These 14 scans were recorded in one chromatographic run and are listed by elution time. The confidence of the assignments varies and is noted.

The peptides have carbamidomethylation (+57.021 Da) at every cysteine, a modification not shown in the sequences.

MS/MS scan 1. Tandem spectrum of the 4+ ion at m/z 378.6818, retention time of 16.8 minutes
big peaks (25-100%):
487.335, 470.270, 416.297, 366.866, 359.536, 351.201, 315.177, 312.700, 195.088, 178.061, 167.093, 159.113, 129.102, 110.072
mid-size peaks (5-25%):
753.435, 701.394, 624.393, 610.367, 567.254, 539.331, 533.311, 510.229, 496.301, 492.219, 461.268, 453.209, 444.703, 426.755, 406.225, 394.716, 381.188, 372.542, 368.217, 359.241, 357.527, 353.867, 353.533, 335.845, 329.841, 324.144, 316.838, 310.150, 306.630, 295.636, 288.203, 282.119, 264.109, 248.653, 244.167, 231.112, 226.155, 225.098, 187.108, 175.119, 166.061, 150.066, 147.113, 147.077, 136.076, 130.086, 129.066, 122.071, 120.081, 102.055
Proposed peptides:
* TQSPHSPKEESER (confidence 0.55)
* none of these (confidence 0.45)
Observed mass: 1510.698 Da
Matched peaks: 175.119 is y1+, 102.055 is E immonium, 110.072 is H immonium
Probably co-isolated: GHSVEHALRK (3+), giving 147.113 is y1+, 195.088 is b2+, 282.119 is b3+, 381.188 is b4+, 416.297 is y3+, 487.335 is y4+, 510.229 is b5+, 624.393 is y5+, 753.435 is y6+

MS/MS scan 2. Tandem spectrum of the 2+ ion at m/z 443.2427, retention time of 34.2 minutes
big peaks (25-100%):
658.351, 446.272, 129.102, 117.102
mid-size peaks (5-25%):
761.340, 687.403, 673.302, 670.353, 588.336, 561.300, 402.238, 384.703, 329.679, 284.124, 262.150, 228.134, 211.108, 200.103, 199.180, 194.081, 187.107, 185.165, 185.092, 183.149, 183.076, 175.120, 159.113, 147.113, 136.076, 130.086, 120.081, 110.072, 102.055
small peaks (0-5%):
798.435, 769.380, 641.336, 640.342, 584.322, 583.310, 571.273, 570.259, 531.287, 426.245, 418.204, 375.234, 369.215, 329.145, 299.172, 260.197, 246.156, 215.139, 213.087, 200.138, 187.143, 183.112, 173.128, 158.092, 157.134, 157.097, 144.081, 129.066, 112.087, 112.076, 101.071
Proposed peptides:
* VQPDAISR (confidence 0.99)
Observed mass: 884.471 Da
Matched peaks: 175.120 is y1+, 262.150 is y2+, 375.234 is y3+, 446.272 is y4+, 561.300 is y5+, 658.351 is y6+, 329.679 is y6++, 228.134 is b2+, 158.092 is y1-NH3+, 640.342 is y6-H2O+, 769.380 is y7-NH3+, 384.703 is y7-H2O++, 211.108 is b2-NH3+, 200.138 is a2+, 185.092 is int PD-CO, 213.087 is int PD, 284.124 is int PDA, 101.071 is Q immonium, 112.087 is R-NH3 immonium

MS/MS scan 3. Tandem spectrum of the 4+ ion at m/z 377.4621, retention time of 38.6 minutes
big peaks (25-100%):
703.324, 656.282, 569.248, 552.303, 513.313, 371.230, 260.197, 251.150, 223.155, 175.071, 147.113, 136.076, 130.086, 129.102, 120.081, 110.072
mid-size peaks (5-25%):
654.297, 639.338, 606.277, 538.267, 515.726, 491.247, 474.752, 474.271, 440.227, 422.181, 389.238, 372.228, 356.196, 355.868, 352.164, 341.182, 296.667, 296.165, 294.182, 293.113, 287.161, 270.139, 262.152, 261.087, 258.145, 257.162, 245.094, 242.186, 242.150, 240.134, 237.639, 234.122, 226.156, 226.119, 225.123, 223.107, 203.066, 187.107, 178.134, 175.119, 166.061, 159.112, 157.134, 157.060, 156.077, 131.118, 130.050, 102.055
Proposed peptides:
* IKQAILHPDTNEK (confidence 0.99)
Observed mass: 1505.819 Da
Matched peaks: 147.113 is y1+, 491.247 is y4+, 606.277 is y5+, 703.324 is y6+, 352.164 is y6++, 356.196 is y9+++, 242.186 is b2+, 129.102 is y1-H2O+, 130.086 is y1-NH3+, 258.145 is y2-H2O+, 102.055 is E immonium, 110.072 is H immonium

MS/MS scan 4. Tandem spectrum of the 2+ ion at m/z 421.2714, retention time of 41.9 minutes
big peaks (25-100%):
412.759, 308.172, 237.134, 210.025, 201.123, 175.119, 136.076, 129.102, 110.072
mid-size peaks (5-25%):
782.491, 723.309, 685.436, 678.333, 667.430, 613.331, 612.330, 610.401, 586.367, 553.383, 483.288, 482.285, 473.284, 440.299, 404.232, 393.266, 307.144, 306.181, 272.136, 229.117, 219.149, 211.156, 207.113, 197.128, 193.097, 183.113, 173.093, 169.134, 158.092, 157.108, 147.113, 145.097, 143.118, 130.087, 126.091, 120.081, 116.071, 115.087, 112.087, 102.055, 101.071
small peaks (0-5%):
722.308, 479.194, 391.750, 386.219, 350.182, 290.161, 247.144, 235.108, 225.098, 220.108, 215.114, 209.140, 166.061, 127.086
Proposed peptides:
* RVLALGGR (confidence 0.99)
Observed mass: 840.528 Da
Matched peaks: 175.119 is y1+, 473.284 is y5+, 586.367 is y6+, 685.436 is y7+, 440.299 is b4+, 553.383 is b5+, 610.401 is b6+, 667.430 is b7+, 157.108 is y1-H2O+, 158.092 is y1-NH3+, 215.114 is y2-NH3+, 272.136 is y3-NH3+, 412.759 is prec-NH3++, 112.087 is R-NH3 immonium

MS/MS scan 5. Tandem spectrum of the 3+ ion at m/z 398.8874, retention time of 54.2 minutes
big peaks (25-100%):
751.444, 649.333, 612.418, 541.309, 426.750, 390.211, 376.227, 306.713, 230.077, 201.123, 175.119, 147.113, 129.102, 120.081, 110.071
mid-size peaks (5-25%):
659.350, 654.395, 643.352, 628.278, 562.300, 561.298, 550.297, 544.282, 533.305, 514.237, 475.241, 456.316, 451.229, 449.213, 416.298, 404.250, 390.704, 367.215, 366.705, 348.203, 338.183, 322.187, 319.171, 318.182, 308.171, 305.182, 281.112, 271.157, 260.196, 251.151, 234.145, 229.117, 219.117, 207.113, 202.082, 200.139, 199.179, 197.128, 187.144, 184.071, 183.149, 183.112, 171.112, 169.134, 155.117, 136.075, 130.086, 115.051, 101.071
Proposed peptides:
* NDITPLHVASK (confidence 0.99)
Observed mass: 1193.640 Da
Matched peaks: 147.113 is y1+, 234.145 is y2+, 305.182 is y3+, 404.250 is y4+, 541.309 is y5+, 271.157 is y5++, 654.395 is y6+, 751.444 is y7+, 376.227 is y7++, 426.750 is y8++, 230.077 is b2+, 129.102 is y1-H2O+, 130.086 is y1-NH3+, 202.082 is a2+, 308.171 is int HVA, 348.203 is int PLH, 110.071 is H immonium

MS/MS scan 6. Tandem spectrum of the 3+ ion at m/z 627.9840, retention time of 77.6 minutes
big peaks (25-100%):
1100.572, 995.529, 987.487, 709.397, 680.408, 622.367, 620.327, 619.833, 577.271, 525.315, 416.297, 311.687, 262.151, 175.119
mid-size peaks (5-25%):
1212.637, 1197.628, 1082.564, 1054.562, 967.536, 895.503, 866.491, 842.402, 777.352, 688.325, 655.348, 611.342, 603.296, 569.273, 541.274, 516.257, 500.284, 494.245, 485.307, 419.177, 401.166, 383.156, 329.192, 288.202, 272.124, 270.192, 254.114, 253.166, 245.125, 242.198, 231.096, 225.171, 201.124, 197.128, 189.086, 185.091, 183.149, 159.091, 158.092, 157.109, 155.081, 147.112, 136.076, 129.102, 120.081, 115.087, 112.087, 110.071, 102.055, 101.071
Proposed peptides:
* STTEPGPPGYSVSPPVPGR (confidence 0.99)
Observed mass: 1880.930 Da
Matched peaks: 175.119 is y1+, 329.192 is y3+, 525.315 is y5+, 622.367 is y6+, 311.687 is y6++, 709.397 is y7+, 895.503 is y9+, 1212.637 is y12+, 655.348 is y13++, 189.086 is b2+, 419.177 is b4+, 157.109 is y1-H2O+, 158.092 is y1-NH3+, 272.124 is b3-H2O+, 401.166 is b4-H2O+, 569.273 is int PGPPGY, 102.055 is E immonium, 112.087 is R-NH3 immonium, 136.076 is Y immonium

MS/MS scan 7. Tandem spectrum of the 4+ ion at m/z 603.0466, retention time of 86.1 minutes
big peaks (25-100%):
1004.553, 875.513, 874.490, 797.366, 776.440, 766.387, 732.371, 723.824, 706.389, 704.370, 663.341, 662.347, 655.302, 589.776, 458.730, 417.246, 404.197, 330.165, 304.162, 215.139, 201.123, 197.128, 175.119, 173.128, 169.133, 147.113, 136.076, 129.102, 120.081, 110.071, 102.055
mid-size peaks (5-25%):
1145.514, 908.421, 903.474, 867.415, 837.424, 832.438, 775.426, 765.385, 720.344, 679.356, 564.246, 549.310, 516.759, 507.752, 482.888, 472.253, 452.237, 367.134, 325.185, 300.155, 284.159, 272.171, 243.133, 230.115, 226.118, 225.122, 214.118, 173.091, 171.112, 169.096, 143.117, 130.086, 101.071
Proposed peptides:
* ELEDLREYDTLEAQTAKPCK (confidence 0.90)
Observed mass: 2408.157 Da
Matched peaks: 147.113 is y1+, 404.197 is y3+, 704.370 is y6+, 832.438 is y7+, 903.474 is y8+, 452.237 is y8++, 516.759 is y9++, 243.133 is b2+, 129.102 is y1-H2O+, 130.086 is y1-NH3+, 507.752 is y9-H2O++, 225.122 is b2-H2O+, 867.415 is b7-H2O+, 1145.514 is b9-H2O+, 102.055 is a1+, 215.139 is a2+, 330.165 is int DTL, 101.071 is Q immonium, 136.076 is Y immonium

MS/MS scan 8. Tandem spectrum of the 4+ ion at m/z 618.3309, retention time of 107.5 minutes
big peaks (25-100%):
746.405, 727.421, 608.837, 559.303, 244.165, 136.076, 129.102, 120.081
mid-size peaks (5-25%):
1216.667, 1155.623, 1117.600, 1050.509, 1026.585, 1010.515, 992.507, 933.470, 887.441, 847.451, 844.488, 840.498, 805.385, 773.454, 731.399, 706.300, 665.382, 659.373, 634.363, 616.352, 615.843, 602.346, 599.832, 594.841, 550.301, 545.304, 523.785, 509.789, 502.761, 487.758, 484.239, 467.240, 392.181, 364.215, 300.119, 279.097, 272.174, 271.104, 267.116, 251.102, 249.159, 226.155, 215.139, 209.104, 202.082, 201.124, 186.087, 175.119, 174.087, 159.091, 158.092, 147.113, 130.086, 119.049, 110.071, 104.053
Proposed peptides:
* AHSKPLPSDIAVIMYTSGSTGIPK (confidence 0.99)
Observed mass: 2469.294 Da
Matched peaks: 147.113 is y1+, 244.165 is y2+, 602.346 is y6+, 659.373 is y7+, 746.405 is y8+, 847.451 is y9+, 1010.515 is y10+, 209.104 is b2+, 634.363 is b6+, 933.470 is b9+, 467.240 is b9++, 523.785 is b10++, 1117.600 is b11+, 559.303 is b11++, 1216.667 is b12+, 608.837 is b12++, 665.382 is b13++, 129.102 is y1-H2O+, 130.086 is y1-NH3+, 226.155 is y2-H2O+, 249.159 is y5-H2O++, 992.507 is y10-H2O+, 616.352 is b6-H2O+, 550.301 is b11-H2O++, 599.832 is b12-H2O++, 300.119 is int PSD, 484.239 is int PSDIA, 104.053 is M immonium, 110.071 is H immonium, 136.076 is Y immonium

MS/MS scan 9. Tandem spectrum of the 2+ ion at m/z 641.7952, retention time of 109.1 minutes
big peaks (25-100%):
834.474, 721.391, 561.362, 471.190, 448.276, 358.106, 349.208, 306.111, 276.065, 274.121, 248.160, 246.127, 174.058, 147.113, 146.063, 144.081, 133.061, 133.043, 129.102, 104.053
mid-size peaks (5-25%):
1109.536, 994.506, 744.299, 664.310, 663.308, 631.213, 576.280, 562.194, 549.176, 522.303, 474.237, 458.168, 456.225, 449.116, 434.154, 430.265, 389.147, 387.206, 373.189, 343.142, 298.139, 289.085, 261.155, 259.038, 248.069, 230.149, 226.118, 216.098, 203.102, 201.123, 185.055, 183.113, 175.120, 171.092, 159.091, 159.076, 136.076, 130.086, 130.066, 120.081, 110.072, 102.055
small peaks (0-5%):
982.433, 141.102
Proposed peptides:
* [+42.0106]-MDCLCIVTTK (confidence 0.99)
Observed mass: 1281.576 Da
Matched peaks: 147.113 is y1+, 248.160 is y2+, 349.208 is y3+, 448.276 is y4+, 561.362 is y5+, 721.391 is y6+, 834.474 is y7+, 994.506 is y8+, 1109.536 is y9+, 174.058 is b1+, 289.085 is b2+, 449.116 is b3+, 562.194 is b4+, 129.102 is y1-H2O+, 130.086 is y1-NH3+, 230.149 is y2-H2O+, 430.265 is y4-H2O+, 146.063 is a1+, 183.113 is int VT-H2O, 201.123 is int VT, 203.102 is int TT, 246.127 is int CL-CO, 248.069 is int DC-CO, 274.121 is int CL, 276.065 is int DC, 373.189 is int CIV, 387.206 is int LCI, 389.147 is int DCL, 434.154 is int CLC, 474.237 is int CIVT, 549.176 is int DCLC, 104.053 is M immonium, 133.043 is C(cam) immonium

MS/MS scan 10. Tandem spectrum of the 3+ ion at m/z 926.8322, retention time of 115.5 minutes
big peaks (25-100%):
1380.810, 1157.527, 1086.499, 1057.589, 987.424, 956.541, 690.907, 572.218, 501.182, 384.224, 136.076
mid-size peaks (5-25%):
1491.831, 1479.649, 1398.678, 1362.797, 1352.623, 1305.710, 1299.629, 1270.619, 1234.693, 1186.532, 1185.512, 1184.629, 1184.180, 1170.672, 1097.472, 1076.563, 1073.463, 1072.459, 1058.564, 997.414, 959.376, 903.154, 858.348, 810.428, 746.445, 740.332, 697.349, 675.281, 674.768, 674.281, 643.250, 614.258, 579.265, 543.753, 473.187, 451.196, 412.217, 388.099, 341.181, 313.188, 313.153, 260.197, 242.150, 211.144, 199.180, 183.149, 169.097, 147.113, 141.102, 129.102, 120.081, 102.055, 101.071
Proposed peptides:
* APSGVSETEEVALQPLLTPKDEVQLK (confidence 0.98)
Observed mass: 2777.475 Da
Matched peaks: 147.113 is y1+, 260.197 is y2+, 956.541 is y8+, 1057.589 is y9+, 1170.672 is y10+, 1380.810 is y12+, 690.907 is y12++, 1305.710 is y24++, 903.154 is y25+++, 169.097 is b2+, 313.153 is b4+, 412.217 is b5+, 987.424 is b10+, 1086.499 is b11+, 1157.527 is b12+, 1270.619 is b13+, 1398.678 is b14+, 129.102 is y1-H2O+, 1362.797 is y12-H2O+, 1491.831 is y13-NH3+, 141.102 is a2+, 384.224 is a5+, 183.149 is int PL-CO, 211.144 is int PL, 242.150 is int LQ, 313.188 is int ALQ, 341.181 is int PKD, 697.349 is int PKDEVQ, 101.071 is Q immonium, 102.055 is E immonium

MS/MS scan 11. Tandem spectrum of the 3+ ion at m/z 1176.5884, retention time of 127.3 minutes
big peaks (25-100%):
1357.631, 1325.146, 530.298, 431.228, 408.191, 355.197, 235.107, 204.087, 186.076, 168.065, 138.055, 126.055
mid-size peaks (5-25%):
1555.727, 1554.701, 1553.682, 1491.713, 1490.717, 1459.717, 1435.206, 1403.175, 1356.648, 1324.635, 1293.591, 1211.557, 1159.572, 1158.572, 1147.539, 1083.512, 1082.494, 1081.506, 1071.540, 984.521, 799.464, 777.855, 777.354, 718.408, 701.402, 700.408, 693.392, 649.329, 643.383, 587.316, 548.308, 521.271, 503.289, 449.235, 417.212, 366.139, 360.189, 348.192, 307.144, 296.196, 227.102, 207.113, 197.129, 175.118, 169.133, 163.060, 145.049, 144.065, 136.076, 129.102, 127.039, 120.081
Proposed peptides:
* AYLTVLGVPEKPQISGFSSPVM[+15.9949]EGDLM[+15.9949]QLTCK (confidence 0.90)
Observed mass: 3526.743 Da
Matched peaks: 307.144 is y2+, 408.191 is y3+, 521.271 is y4+, 649.329 is y5+, 1081.506 is y9+, 1553.682 is y13+, 777.354 is y13++, 1490.717 is y27++, 235.107 is b2+, 348.192 is b3+, 449.235 is b4+, 548.308 is b5+, 718.408 is b7+, 129.102 is y1-H2O+, 431.228 is b4-H2O+, 530.298 is b5-H2O+, 643.383 is b6-H2O+, 700.408 is b7-H2O+, 799.464 is b8-H2O+, 207.113 is a2+, 355.197 is int PEK, 693.392 is int PEKPQI, 120.081 is F immonium, 136.076 is Y immonium, 777.855 is y13++ 13C

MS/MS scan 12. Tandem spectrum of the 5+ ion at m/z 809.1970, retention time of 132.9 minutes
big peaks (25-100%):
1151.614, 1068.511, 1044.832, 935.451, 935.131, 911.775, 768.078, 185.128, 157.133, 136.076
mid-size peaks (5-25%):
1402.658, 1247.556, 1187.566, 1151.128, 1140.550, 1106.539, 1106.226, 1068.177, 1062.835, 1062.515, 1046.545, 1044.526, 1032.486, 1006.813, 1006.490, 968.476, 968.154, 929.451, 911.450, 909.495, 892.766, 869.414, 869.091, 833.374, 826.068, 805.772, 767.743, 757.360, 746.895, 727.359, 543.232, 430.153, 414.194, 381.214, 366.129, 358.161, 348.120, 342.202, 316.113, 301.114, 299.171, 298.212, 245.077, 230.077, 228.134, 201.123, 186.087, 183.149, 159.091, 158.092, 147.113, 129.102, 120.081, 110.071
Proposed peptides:
* ALINADELANDVAGAEALLDRHQEHKGEIDAHEDSFK (confidence 0.90)
Observed mass: 4040.949 Da
Matched peaks: 147.113 is y1+, 381.214 is y3+, 833.374 is y7+, 1247.556 is y11+, 911.450 is y24+++, 935.131 is y25+++, 968.154 is y26+++, 1006.490 is y27+++, 1068.177 is y29+++, 185.128 is b2+, 298.212 is b3+, 727.359 is b7+, 1140.550 is b11+, 129.102 is y1-H2O+, 157.133 is a2+, 228.134 is int VAG, 299.171 is int INA, 301.114 is int NAD, 316.113 is int ADE, 342.202 is int LLD, 358.161 is int DEL, 110.071 is H immonium, 120.081 is F immonium, 1068.511 is y29+++ 13C

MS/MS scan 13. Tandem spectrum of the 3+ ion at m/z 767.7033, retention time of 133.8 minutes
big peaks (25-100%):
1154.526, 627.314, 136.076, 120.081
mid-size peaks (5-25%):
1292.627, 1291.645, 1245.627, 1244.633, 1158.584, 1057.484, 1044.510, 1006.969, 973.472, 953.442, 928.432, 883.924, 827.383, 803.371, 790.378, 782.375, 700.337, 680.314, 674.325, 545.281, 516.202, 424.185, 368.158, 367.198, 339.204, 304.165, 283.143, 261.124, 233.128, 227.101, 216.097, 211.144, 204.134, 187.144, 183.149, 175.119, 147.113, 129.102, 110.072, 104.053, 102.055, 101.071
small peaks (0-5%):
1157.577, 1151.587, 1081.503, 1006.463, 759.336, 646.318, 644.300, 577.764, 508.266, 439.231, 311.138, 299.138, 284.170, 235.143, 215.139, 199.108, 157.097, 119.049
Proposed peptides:
* QNAYIATQGSLPETFGDFWR (confidence 0.90)
Observed mass: 2300.088 Da
Matched peaks: 175.119 is y1+, 508.266 is y3+, 680.314 is y5+, 827.383 is y6+, 928.432 is y7+, 1154.526 is y9+, 577.764 is y9++, 1244.633 is b12+, 644.300 is b6-NH3+, 101.071 is a1+, 183.149 is int LP-CO, 199.108 is int PE-CO, 211.144 is int LP, 227.101 is int PE, 102.055 is E immonium, 120.081 is F immonium, 136.076 is Y immonium, 1245.627 is b12+ 13C

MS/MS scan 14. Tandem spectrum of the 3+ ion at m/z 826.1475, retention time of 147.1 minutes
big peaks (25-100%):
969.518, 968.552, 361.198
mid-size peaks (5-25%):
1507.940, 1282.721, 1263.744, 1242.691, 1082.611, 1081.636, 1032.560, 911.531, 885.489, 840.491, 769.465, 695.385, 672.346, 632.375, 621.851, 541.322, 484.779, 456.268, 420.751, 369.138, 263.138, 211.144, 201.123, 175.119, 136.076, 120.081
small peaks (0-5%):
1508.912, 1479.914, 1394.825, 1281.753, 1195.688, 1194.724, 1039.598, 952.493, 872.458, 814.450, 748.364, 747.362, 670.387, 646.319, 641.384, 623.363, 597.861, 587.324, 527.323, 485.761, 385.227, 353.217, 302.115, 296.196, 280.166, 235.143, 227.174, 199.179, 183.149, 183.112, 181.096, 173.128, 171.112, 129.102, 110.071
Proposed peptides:
* RALVTEVAAGLLSLLPTVPVDWR (confidence 0.99)
Observed mass: 2475.421 Da
Matched peaks: 175.119 is y1+, 361.198 is y2+, 672.346 is y5+, 872.458 is y7+, 969.518 is y8+, 1082.611 is y9+, 1195.688 is y10+, 1282.721 is y11+, 670.387 is b6+, 769.465 is b7+, 385.227 is b7++, 840.491 is b8+, 420.751 is b8++, 911.531 is b9+, 456.268 is b9++, 968.552 is b10+, 484.779 is b10++, 1081.636 is b11+, 541.322 is b11++, 1194.724 is b12+, 597.861 is b12++, 1281.753 is b13+, 641.384 is b13++, 1394.825 is b14+, 1507.940 is b15+, 952.493 is y8-NH3+, 1263.744 is b13-H2O+, 632.375 is b13-H2O++, 171.112 is int VA, 173.128 is int VT-CO, 183.112 is int VT-H2O, 183.149 is int LP-CO, 199.179 is int LL-CO, 201.123 is int VT, 211.144 is int LP, 227.174 is int LL, 296.196 is int VPV, 302.115 is int DW

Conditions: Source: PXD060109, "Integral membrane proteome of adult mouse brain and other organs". The sample material stems from Mus musculus. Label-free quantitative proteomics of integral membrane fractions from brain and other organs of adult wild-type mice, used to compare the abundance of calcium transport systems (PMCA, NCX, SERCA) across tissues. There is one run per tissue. Experimental condition: genotype: wild type; material: forebrain; extract: integral membrane fraction (carbonate-extracted); time: adult. Peptides were produced with trypsin as the protease.